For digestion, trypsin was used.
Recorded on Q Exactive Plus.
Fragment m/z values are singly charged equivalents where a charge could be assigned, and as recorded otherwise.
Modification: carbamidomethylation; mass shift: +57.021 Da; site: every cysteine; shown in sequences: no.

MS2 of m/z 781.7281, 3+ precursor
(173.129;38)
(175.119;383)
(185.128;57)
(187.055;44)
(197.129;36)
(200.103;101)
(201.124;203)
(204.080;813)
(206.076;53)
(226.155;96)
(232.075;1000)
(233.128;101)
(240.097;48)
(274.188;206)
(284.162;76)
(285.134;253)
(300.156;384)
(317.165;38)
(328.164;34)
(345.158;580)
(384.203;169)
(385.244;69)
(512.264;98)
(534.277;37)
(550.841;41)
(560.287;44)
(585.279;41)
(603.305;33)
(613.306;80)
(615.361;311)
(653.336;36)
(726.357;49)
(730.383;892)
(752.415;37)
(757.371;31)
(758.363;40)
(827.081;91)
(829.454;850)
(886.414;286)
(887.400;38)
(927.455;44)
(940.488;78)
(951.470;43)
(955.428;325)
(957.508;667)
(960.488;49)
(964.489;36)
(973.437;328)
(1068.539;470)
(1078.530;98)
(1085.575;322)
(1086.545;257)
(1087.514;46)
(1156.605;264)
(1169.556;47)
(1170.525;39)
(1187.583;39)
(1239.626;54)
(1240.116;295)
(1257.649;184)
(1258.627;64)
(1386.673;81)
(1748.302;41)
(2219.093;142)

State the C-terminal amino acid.
The residue is arginine (R).

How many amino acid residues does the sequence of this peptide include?
Length: 21 residues.

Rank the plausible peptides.
FHVQTSGESLTAQQVDNNIVR
Confidence in the match: secure

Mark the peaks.
730.383 → y6
829.454 → y7
957.508 → y8
1068.539 → y9-NH3
175.119 → y1
973.437 → b9
955.428 → b9-H2O
1085.575 → y9
615.361 → y5
886.414 → b8
1156.605 → y10
285.134 → b2
274.188 → y2
201.124 → int. SL
1257.649 → y11
384.203 → b3
200.103 → int. AQ
512.264 → b4
1386.673 → b13
613.306 → b5
940.488 → y8-NH3
1258.627 → b12
1239.626 → y11-H2O
1169.556 → b11-H2O
585.279 → b11-H2O(2+)
1170.525 → b11-NH3
1187.583 → b11
173.129 → int. SL-CO
534.277 → y9-H2O(2+)
328.164 → int. AQQ
757.371 → b7

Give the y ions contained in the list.
y1, y2, y5, y6, y7, y8, y9, y10 and y11.

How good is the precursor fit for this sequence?
The m/z calculates to 781.7278, so the error is +0.4 ppm.

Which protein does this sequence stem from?
Methylmalonyl-CoA mutase, large subunit (mut, A0A060HUM7), residues 304 to 324.